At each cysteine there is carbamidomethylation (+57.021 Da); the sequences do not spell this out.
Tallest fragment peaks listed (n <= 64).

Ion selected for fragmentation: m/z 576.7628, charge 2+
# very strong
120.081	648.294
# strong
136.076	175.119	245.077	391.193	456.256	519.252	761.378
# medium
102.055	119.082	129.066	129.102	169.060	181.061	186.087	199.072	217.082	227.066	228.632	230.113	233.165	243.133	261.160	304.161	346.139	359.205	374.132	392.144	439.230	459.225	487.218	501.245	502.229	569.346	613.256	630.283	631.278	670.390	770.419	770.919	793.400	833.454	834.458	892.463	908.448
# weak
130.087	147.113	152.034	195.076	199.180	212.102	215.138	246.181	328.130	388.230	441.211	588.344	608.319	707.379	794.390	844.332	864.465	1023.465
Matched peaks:
648.294,y5
120.081,Imm-F
519.252,y4
761.378,y6
245.077,b2
391.193,y3
175.119,y1
908.448,y7
392.144,b3
233.165,int(FL-CO)
227.066,b2-H2O
374.132,b3-H2O
630.283,y5-H2O
243.133,int(LE)
217.082,a2
502.229,y4-NH3
102.055,a1
304.161,y2
501.245,y4-H2O
487.218,b4-H2O
261.160,int(FL)
1023.465,y8
215.138,int(LE-CO)
Matches:
1. EDFLEQSER [0.99]
PTMs: none
Mass error: +1.4 ppm
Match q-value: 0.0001
Measured neutral mass: 1151.511 Da
Order taken from the database: none
Probable second peptide in the scan: GQPREPQVYTLPPSR, charge 3, m/z 575.64; its peaks: b2 186.087, y3 359.205, y4 456.256, y6 670.390, b7 793.400, y7 833.454, b8 892.463

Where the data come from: The sample under study is from Macaca mulatta. Experimental condition: material: cerebrospinal fluid. Peptides were generated by digestion with trypsin. Instrument: Q Exactive, HCD.